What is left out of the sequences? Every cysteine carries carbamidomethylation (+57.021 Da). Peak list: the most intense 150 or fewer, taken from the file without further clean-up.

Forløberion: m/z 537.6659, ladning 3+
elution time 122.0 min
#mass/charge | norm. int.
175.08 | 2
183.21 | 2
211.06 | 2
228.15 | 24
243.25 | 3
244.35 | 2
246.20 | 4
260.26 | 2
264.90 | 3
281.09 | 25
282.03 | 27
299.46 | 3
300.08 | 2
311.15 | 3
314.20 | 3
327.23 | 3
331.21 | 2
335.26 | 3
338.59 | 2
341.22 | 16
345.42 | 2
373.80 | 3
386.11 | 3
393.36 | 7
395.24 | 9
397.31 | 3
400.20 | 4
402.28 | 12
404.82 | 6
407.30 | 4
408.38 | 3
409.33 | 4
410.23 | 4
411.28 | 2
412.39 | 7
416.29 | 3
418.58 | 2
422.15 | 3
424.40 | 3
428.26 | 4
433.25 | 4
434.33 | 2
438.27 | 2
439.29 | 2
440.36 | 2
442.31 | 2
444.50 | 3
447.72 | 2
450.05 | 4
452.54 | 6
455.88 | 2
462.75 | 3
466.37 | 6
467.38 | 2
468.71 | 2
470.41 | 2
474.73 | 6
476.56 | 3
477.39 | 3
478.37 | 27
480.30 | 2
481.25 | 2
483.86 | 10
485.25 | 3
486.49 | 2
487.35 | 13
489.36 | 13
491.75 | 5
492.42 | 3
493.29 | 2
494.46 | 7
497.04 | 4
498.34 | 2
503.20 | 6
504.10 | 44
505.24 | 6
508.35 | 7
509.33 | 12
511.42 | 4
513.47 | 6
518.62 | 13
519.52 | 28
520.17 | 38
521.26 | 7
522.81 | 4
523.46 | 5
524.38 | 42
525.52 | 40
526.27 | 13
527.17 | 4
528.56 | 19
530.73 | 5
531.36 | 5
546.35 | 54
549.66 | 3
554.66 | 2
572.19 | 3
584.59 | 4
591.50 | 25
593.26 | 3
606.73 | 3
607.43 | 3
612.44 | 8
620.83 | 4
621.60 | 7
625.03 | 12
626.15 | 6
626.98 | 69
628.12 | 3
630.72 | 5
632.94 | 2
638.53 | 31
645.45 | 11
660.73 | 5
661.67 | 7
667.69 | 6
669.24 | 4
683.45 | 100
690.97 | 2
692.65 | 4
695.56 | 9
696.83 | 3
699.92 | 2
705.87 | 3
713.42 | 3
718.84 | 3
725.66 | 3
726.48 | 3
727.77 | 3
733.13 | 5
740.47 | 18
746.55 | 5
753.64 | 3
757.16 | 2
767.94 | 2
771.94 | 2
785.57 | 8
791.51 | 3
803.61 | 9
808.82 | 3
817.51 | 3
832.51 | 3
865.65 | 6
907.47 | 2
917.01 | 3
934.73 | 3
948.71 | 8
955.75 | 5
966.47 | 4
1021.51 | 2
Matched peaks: y2 = 246.20, y4 = 402.28, y5 = 489.36, y6 = 546.35, y7 = 645.45, y8 = 746.55, y9 = 803.61, y11 2+ = 487.35, b2 = 228.15, b3 = 341.22, b4 = 412.39, b6 = 638.53, b7 = 695.56, b9 = 865.65, b10 2+ = 483.86, b15 2+ = 683.45, y11-H2O 2+ = 478.37, y13-H2O 2+ = 591.50, y14-H2O 2+ = 626.98, y16-H2O 2+ = 740.47, b4-NH3 = 395.24, b10-H2O = 948.71, b11-H2O 2+ = 524.38, b14-H2O 2+ = 625.03
Sequence: LNIALLGLGTVGSGVVK
Reliability: 0.99
Formula: C73H131N19O21; Share of listed intensity explained: 44%; Cleavages seen: 12 of 16; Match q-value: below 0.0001; Organism: Staphylococcus aureus; Order not fixed by the main ion series: L1-N2, G14-V15, V16-K17

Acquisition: Source species: Staphylococcus aureus subsp. aureus str. Newman. Sample details: strain: Newman; material: cells; medium: chemically defined medium without methionine; treatment: methionine addition after methionine deprivation; dose: 10 mM methionine; time: 60 min after methionine addition; method: Orbitrap Elite, label-free. The protease here was trypsin. Tandem mass spectra were obtained by CID. Low-resolution MS/MS; allow 0.5 m/z on fragment masses.